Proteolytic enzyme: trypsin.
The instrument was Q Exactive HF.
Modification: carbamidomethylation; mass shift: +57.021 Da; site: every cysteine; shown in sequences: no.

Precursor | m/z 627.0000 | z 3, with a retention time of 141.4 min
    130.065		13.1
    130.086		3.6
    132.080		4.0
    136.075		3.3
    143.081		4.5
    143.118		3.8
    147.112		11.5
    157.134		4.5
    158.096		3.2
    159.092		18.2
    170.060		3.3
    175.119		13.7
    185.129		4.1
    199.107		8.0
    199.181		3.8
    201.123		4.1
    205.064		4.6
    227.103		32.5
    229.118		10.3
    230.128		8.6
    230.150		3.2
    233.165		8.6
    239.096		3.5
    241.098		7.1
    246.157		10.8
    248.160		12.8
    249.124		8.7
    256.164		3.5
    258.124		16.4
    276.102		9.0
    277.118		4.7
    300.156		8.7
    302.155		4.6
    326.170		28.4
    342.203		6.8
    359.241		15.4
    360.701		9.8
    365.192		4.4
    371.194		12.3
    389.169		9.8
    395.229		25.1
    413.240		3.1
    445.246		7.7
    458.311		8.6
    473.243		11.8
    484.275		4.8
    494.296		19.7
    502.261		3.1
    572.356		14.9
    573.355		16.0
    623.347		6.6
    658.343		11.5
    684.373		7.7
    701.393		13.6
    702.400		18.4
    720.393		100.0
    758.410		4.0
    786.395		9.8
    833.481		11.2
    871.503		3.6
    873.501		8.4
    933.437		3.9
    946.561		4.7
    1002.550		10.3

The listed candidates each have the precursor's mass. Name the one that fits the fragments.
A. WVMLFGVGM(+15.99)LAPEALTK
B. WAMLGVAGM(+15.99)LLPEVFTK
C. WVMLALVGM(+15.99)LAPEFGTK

Selected: B, WAMLGVAGM(+15.99)LLPEVFTK. b and y ion matches: 2 for A, 14 for B and 2 for C.

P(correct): 0.99
Labelled peaks: 130.086: y1-NH3; 147.112: y1; 159.092: Imm-W; 199.107: PE-CO internal; 201.123: EV-CO internal; 205.064: GM(+15.99) internal; 227.103: PE internal; 229.118: EV internal; 230.128: a2; 230.150: y2-H2O; 248.160: y2; 249.124: FT internal; 258.124: b2; 276.102: AGM(+15.99) internal; 302.155: MLG internal; 326.170: PEV internal; 360.701: y6(2+); 389.169: b3; 395.229: y3; 473.243: PEVF internal; 494.296: y4; 623.347: y5; 658.343: b6; 720.393: y6; 786.395: b8; 833.481: y7; 933.437: b9; 946.561: y8